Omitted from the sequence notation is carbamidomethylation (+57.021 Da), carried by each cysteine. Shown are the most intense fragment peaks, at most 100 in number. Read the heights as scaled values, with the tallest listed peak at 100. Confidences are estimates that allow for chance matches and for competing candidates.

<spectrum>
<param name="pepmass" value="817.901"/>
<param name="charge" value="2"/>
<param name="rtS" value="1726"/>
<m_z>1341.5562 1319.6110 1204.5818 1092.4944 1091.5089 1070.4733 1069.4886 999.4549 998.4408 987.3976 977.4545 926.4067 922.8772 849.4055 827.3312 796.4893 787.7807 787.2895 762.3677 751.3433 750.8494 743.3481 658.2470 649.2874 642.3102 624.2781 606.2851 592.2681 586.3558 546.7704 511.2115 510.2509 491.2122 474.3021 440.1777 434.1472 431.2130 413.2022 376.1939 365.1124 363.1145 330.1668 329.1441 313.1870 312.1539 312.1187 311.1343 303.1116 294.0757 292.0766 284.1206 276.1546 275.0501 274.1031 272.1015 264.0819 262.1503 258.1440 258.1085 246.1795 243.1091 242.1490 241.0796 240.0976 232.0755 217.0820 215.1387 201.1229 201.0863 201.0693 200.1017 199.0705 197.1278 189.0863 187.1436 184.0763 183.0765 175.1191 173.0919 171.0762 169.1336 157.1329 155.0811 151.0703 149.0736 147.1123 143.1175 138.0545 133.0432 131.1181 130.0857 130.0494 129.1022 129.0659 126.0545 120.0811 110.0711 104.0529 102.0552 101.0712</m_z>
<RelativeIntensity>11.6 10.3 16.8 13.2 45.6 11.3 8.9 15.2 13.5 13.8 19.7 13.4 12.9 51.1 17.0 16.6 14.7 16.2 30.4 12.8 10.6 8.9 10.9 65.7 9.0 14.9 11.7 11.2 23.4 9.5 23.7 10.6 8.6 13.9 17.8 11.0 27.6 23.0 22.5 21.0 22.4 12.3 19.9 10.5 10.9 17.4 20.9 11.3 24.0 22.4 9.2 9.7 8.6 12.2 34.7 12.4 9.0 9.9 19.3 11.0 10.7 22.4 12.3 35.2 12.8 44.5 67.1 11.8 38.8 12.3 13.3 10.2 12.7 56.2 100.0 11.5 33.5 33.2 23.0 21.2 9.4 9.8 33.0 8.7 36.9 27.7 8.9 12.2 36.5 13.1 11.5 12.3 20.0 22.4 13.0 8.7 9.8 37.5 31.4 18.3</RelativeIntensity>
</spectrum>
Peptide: TLTDINQSLGTDNSR - 99%
Elemental formula: C65H111N21O28
Monoisotopic mass: 1633.7907 Da
Matched intensity: 31%
Cleavages seen: 13 of 14
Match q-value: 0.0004
Protein match: Proteoglycan 4 isoform X1 (LOC106584136, A0A1S3PA95)
Protein positions: 487-501
Protein's organism: Salmo salar
Precursor neutral mass: 1633.787 Da
Termini: one end was not made by the enzyme
Order not fixed by the main ion series: T1-L2
Assignments: 187.1436 -> a2, 215.1387 -> b2, 649.2874 -> y6, 849.4055 -> y8, 1091.5089 -> y10, 175.1191 -> y1, 762.3677 -> y7, 431.2130 -> b4, 413.2022 -> b4-H2O, 376.1939 -> y3, 977.4545 -> y9, 101.0712 -> imm(Q), 1204.5818 -> y11, 197.1278 -> b2-H2O, 330.1668 -> int. LTD, 274.1031 -> int. GTD, 592.2681 -> y5, 312.1539 -> int. LTD-H2O, 1319.6110 -> y12, 258.1440 -> int. SLG, 262.1503 -> y2, 491.2122 -> y4

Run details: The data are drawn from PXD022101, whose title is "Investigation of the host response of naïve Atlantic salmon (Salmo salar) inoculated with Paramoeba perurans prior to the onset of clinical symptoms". Sample from Salmo salar. Recorded for this sample: material: blood serum. The digestion used trypsin. For these measurements the instrument was Q Exactive and fragmentation was done by HCD.